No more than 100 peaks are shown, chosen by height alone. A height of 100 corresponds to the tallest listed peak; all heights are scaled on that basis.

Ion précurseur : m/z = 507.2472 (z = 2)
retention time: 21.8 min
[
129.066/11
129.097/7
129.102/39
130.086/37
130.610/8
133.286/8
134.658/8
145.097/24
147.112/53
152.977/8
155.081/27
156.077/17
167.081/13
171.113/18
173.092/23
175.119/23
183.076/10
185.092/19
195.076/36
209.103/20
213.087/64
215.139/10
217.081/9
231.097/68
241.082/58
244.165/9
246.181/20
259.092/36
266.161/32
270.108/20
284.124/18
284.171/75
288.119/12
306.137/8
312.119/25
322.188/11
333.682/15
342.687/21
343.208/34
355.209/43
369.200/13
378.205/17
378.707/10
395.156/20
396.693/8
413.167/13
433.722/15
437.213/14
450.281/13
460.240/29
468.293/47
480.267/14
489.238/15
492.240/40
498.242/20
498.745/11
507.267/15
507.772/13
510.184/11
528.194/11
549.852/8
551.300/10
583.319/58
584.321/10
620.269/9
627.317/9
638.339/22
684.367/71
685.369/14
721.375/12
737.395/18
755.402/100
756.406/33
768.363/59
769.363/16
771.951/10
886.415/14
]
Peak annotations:
129.102  y1-H2O
130.086  y1-NH3
145.097  internal AT-CO
147.112  y1
155.081  internal AT-H2O
173.092  internal AT
209.103  internal AH
217.081  internal TD
231.097  a2
241.082  b2-H2O
259.092  b2
266.161  y2-H2O
270.108  internal ATD-H2O
284.171  y2
288.119  internal ATD
312.119  b3-H2O
322.188  internal LAH
333.682  y6-H2O 2+
342.687  y6 2+
355.209  y3
369.200  y7-H2O 2+
378.205  y7 2+
378.707  y7 2+ isotope
413.167  b4-H2O
433.722  y8-H2O 2+
437.213  internal DLAH
450.281  y4-H2O
468.293  y4
498.242  precursor-H2O 2+
498.745  precursor-H2O 2+ isotope
528.194  b5-H2O
583.319  y5
584.321  y5 isotope
684.367  y6
685.369  y6 isotope
737.395  y7-H2O
755.402  y7
756.406  y7 isotope
Ranking:
1) EEATDLAHK [99%]
Share of listed intensity explained: 62%; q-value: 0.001; From protein: COR domain-containing protein (Mp_1g27080, A0AAF6AUR5); Taxon: Marchantia polymorpha

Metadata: Biological source: Marchantia polymorpha. Cleaved with trypsin. The measurements used Orbitrap Exploris 480 as the mass spectrometer and HCD for fragmentation.